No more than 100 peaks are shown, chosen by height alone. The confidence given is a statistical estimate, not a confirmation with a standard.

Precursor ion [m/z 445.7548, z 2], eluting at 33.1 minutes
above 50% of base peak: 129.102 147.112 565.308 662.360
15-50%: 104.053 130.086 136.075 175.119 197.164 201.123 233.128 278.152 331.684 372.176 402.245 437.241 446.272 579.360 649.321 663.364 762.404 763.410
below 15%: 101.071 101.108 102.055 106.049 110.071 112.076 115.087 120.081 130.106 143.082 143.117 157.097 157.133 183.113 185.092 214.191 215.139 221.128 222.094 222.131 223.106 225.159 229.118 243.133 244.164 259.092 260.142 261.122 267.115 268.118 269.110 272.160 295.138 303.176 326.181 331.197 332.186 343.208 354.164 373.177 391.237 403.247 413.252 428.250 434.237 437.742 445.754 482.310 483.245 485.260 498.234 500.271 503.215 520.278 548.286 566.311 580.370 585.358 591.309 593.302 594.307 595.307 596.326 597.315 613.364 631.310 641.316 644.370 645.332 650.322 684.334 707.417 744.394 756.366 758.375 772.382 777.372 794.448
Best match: KLEELMK
ID confidence: fairly confident
Modified residues: none; Theoretical neutral mass: 889.4943 Da; Intensity explained: 43%; Backbone bonds with an ion: 6 of 6; Order not fixed by the main ion series: none
Peak assignments: {"129.102": "y1-H2O", "147.112": "y1", "762.404": "y6", "649.321": "y5", "372.176": "internal LEE", "130.086": "y1-NH3", "104.053": "immonium M", "278.152": "y2", "763.410": "y6 isotope", "437.241": "parent-NH3++", "445.754": "parent++", "391.237": "y3", "520.278": "y4", "483.245": "b4-NH3", "261.122": "y2-NH3", "485.260": "internal LEEL", "631.310": "y5-H2O", "650.322": "y5 isotope", "596.326": "b5-NH3", "354.164": "internal LEE-H2O", "437.742": "parent-NH3++ isotope", "130.106": "y1-H2O isotope", "373.177": "internal LEE isotope", "500.271": "b4", "101.108": "a1", "225.159": "b2-NH3", "214.191": "a2", "744.394": "b6", "260.142": "y2-H2O", "102.055": "immonium E", "503.215": "internal EELM"}

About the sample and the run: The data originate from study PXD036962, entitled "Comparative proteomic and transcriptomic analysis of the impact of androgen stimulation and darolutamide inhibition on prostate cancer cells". Biological source: Homo sapiens. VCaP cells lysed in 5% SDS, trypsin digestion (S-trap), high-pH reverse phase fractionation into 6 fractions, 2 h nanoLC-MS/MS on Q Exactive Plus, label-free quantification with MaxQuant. Recorded for this sample: strain: VCaP; material: prostate cancer cell line. The digesting enzyme was trypsin. Spectra were acquired by HCD fragmentation; the instrument was Q Exactive Plus.